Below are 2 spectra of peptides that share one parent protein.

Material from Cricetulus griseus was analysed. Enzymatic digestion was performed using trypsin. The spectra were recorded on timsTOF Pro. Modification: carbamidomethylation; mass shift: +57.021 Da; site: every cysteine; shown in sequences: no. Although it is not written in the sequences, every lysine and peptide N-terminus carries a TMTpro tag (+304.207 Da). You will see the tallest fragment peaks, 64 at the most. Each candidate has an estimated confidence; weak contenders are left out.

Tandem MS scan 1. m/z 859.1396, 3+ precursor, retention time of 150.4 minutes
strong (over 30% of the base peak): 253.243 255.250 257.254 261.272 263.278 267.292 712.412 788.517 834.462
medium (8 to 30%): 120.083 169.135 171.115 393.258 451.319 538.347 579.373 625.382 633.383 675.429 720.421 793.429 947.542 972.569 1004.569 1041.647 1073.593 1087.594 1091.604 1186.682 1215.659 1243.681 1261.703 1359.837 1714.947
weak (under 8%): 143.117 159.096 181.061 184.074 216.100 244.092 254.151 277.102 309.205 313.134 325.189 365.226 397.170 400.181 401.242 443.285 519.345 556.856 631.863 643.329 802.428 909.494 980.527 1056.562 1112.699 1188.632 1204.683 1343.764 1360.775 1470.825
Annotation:
m/z 120.083: Imm-F
m/z 400.181: int GVQD
m/z 451.319: y1
m/z 519.345: b2
m/z 538.347: y2
m/z 625.382: y3
m/z 633.383: b3
m/z 712.412: y4
m/z 720.421: b4
m/z 834.462: b5
m/z 947.542: b6
m/z 972.569: y6
m/z 1004.569: b7
m/z 1073.593: b8-H2O
m/z 1087.594: y7
m/z 1091.604: b8
m/z 1186.682: b9-H2O
m/z 1204.683: b9
m/z 1215.659: y8
m/z 1243.681: b10-H2O
m/z 1261.703: b10
m/z 1360.775: b11
m/z 1470.825: b12-H2O
Proposed sequence: TLNSNLGSLGVQDLFSSSK, confident

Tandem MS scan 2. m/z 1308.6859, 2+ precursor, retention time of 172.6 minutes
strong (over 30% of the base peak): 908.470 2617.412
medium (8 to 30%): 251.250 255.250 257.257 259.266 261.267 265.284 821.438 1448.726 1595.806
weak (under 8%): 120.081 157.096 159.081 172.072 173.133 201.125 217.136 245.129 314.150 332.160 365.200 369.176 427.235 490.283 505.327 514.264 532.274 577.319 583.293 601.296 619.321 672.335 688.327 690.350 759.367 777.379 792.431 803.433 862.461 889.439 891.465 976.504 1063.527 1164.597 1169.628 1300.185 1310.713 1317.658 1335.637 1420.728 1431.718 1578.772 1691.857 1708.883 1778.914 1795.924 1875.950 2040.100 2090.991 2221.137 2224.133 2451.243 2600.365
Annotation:
m/z 120.081: Imm-F
m/z 314.150: int SPF-H2O
m/z 332.160: int SPF
m/z 490.283: y5
m/z 505.327: b2
m/z 532.274: int PFSIS
m/z 577.319: y6
m/z 803.433: y8-H2O
m/z 821.438: y8
m/z 862.461: b5
m/z 908.470: y9
m/z 976.504: b6
m/z 1063.527: b7
m/z 1164.597: b8
m/z 1300.185: parent-NH3(2+)
m/z 1317.658: b10-H2O
m/z 1335.637: b10
m/z 1420.728: a11
m/z 1431.718: b11-NH3
m/z 1448.726: b11
m/z 1578.772: b12-NH3
m/z 1595.806: b12
m/z 1691.857: b13-NH3
m/z 1708.883: b13
m/z 1778.914: b14-NH3
m/z 1795.924: b14
m/z 1875.950: b15-NH3
Proposed sequence: SLNENNSTGNIFISPFSISSAL, confident

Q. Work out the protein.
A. Leukocyte elastase inhibitor (Serpinb1, G3GWX6).

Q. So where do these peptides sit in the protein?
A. SLNENNSTGNIFISPFSISSAL (18-39), TLNSNLGSLGVQDLFSSSK (283-301).

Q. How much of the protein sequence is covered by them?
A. Covered residues: 41/379 (11%).